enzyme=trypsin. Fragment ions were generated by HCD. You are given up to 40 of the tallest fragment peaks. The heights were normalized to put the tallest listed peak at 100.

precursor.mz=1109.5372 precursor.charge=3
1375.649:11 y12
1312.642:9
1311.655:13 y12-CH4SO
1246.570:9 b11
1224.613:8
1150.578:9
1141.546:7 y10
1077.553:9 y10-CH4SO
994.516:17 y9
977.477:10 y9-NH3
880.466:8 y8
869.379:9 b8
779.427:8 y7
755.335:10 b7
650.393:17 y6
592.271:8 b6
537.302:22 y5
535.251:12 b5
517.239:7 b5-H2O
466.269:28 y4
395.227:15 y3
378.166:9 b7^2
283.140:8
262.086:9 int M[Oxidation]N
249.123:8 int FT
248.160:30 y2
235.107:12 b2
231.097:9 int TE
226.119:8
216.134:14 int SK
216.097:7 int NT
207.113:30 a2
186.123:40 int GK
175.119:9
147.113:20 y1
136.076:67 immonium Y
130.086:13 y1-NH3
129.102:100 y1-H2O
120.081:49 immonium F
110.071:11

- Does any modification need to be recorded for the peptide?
  The answer is yes: oxidation on M20.

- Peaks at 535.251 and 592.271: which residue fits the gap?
  Gap: 57.020 | Match: glycine (G) | Residue mass: 57.021

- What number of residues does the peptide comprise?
  Peptide length = 29 residues.

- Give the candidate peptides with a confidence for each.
  YAGKDGYNYTLSKTEFLSFM[Oxidation]NTELAAFTK - 0.99